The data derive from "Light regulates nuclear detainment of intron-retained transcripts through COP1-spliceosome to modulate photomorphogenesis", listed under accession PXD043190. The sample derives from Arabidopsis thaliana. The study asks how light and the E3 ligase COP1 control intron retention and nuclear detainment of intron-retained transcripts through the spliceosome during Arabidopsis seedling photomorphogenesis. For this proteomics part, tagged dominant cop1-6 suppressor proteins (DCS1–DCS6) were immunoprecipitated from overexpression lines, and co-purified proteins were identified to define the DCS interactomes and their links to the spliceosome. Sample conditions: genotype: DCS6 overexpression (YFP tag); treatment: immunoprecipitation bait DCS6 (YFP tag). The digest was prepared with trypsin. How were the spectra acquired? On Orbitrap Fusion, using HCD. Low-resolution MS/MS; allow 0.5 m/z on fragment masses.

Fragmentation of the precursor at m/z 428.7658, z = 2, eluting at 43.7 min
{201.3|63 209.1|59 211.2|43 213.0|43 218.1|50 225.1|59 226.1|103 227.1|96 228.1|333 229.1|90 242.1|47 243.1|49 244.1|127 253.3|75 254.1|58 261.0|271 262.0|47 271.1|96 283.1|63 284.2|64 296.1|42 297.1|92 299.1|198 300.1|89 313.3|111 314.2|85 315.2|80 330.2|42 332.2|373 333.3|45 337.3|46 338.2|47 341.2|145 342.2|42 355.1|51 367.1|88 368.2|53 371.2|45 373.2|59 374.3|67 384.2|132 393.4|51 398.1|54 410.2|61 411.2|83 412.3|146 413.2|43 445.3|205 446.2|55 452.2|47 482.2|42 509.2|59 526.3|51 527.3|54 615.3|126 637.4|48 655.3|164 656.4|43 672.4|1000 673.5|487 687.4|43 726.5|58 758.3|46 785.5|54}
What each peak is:
mz,ion
261.0,y2
332.2,y3
445.3,y4
615.3,y6
672.4,y7
785.5,y8
242.1,b3
299.1,b4
412.3,b5
243.1,y2-H2O
244.1,y2-NH3
655.3,y7-NH3
413.2,b5 iso1
446.2,y4 iso1
656.4,y7-NH3 iso1
673.5,y7 iso1
Putative IDs:
1) ALGGLLANK: high, 99%
Molecular formula: C38H69N11O11; Calculated monoisotopic mass: 855.5178 Da; Precursor error: -0.9 ppm; Bond coverage: 7 of 8; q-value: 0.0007; Measured neutral mass: 855.517 Da; Order taken from the database: N8-K9